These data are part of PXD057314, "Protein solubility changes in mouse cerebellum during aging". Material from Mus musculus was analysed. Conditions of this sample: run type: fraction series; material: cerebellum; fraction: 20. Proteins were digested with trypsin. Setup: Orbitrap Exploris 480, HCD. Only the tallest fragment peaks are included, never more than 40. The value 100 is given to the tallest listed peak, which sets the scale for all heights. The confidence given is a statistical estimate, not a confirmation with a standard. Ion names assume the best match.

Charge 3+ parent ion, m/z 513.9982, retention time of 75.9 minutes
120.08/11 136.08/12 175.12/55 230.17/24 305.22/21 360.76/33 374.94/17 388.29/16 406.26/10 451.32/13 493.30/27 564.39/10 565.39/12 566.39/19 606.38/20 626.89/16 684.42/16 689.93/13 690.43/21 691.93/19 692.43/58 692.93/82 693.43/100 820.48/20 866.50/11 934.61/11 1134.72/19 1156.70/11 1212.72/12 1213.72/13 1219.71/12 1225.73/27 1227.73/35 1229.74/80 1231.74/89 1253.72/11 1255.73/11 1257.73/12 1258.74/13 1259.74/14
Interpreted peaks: [(175.12, "y1"), (360.76, "y3^2+"), (493.30, "b2"), (305.22, "cleaved tag"), (820.48, "b5"), (606.38, "b3"), (1134.72, "y7"), (626.89, "b6^2+"), (934.61, "y5"), (406.26, "b1")]
Possible sequences:
1. (tmtpro)-TSIVDK(tmtpro)IR: very high, 99%
Modified residues: a TMTpro tag on the N-terminus and a TMTpro tag on K6
Chemical formula: C56[13C]14H124N14[15N]4O19
Theoretical neutral mass: 1538.9641 Da
Error: +5.6 ppm
Matched intensity: 23%
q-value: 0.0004
Protein match: Trafficking protein particle complex subunit 10 (Trappc10, Q3TLI0)
Taxon: Mus musculus